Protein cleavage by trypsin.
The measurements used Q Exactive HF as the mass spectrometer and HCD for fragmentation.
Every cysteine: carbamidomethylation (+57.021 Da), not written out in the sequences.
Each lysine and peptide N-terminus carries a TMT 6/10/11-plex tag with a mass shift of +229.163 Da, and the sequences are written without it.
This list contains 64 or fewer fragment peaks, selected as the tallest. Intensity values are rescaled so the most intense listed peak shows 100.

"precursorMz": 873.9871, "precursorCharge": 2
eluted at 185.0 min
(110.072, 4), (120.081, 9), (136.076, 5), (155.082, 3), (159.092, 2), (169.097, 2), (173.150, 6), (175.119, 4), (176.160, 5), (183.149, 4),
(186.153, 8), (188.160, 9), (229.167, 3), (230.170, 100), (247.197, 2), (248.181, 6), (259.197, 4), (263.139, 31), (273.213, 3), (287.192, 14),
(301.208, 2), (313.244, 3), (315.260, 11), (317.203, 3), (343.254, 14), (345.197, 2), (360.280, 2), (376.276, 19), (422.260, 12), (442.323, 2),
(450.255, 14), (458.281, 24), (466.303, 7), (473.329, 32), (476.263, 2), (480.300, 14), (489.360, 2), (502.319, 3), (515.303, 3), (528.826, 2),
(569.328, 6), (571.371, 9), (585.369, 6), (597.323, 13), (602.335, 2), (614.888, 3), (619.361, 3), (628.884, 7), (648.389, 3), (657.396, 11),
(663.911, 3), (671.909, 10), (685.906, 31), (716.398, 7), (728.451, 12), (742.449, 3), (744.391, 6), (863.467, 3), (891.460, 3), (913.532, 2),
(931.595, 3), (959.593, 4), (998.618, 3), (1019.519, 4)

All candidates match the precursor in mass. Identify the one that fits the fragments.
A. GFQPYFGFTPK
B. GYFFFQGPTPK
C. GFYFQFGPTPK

Candidate B: GYFFFQGPTPK. Totals of matched b and y ions: 3 for A, 9 for B and 7 for C.

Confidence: 0.99
Explained peaks:
* 120.081 = immonium F
* 136.076 = immonium Y
* 230.170 = tag ion
* 259.197 = a1
* 287.192 = b1
* 376.276 = y1
* 422.260 = a2
* 450.255 = b2
* 473.329 = y2
* 569.328 = a3
* 597.323 = b3
* 716.398 = a4
* 728.451 = y5
* 744.391 = b4
* 863.467 = a5
* 891.460 = b5
* 1019.519 = b6